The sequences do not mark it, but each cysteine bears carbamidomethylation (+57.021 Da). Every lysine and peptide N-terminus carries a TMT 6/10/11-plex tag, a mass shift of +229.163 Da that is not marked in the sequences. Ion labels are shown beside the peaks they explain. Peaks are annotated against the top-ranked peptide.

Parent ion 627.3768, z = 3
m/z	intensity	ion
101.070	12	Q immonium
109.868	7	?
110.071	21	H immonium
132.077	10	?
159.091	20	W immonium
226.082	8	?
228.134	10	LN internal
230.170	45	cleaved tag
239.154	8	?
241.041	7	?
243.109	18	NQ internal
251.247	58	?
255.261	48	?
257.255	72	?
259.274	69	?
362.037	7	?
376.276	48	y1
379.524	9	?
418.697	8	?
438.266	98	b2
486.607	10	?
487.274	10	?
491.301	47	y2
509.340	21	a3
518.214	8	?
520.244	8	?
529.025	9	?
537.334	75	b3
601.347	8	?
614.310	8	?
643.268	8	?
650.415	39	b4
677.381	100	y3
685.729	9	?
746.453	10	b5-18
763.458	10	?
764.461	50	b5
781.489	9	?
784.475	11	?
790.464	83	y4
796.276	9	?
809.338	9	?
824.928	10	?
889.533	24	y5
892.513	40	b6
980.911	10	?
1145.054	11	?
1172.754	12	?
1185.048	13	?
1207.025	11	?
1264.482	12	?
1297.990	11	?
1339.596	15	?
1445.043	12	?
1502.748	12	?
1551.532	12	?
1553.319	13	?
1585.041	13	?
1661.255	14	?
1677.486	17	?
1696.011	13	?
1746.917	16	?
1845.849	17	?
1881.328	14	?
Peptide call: AHVLNQVVIWDK (confidence 0.99)
Chemical formula: C82[13C]8H144N20[15N]2O21 | Intensity explained: 52% | Bonds covered: 10 of 11 | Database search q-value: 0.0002 | Source protein: Signal peptidase complex subunit 3 (MGAL_10B076934, A0A8B6FDM2) | Taxon: Mytilus galloprovincialis | Precursor neutral mass: 1879.109 Da | Residues the ladder does not order: A1-H2

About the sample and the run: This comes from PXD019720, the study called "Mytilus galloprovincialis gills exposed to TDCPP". The sample comes from Mytilus galloprovincialis. Sample conditions: run type: fraction series; material: gills; mixed conditions: control, solvent control (acetone) and TDCPP 10 µg/L at 7 and 28 days; extract: high pH reversed-phase peptide fraction; fraction: fraction 7. Cleaved with trypsin. Spectrometer: LTQ Orbitrap Elite.